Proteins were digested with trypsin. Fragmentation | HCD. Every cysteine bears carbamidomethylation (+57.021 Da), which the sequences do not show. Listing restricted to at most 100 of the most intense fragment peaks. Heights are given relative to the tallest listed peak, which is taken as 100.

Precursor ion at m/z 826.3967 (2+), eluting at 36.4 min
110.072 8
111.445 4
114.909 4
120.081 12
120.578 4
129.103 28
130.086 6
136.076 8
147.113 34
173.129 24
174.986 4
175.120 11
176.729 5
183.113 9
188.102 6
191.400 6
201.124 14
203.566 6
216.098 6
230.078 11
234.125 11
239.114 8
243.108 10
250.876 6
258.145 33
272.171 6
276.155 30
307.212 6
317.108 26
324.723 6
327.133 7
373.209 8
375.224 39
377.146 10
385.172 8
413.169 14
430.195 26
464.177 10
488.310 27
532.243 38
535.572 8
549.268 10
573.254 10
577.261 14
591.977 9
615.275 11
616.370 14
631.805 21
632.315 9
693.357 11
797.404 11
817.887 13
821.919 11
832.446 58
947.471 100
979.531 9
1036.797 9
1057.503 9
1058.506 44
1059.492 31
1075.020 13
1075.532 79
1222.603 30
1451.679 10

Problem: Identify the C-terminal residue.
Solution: K = lysine.

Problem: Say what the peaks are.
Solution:
- 147.113: y1 +K
- 276.155: y2 +E
- 375.224: y3 +V
- 488.310: y4 +L
- 616.370: y5 +Q
- 832.446: y7 +SE
- 947.471: y8 +D
- 1075.532: y9 +Q
- 1222.603: y10 +F
- 1451.679: y12 +DN
- 201.124: b2 +LS
- 430.195: b4 +DN
- 577.261: b5 +F
- 129.103: y1-H2O
- 130.086: y1-NH3
- 258.145: y2-H2O
- 1057.503: y9-H2O
- 1058.506: y9-NH3
- 183.113: b2-H2O
- 413.169: b4-NH3
- 173.129: a2
- 549.268: a5
- 817.887: precursor-NH3^2+
- 230.078: internal-DN
- 317.108: internal-SDN
- 377.146: internal-DNF
- 464.177: internal-SDNF
- 120.081: Imm-F

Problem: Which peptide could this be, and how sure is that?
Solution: LSDNFQDSEQLVEK (prob. 99%)

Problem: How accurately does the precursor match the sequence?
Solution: Error +3.1 ppm vs. calculated m/z 826.3941.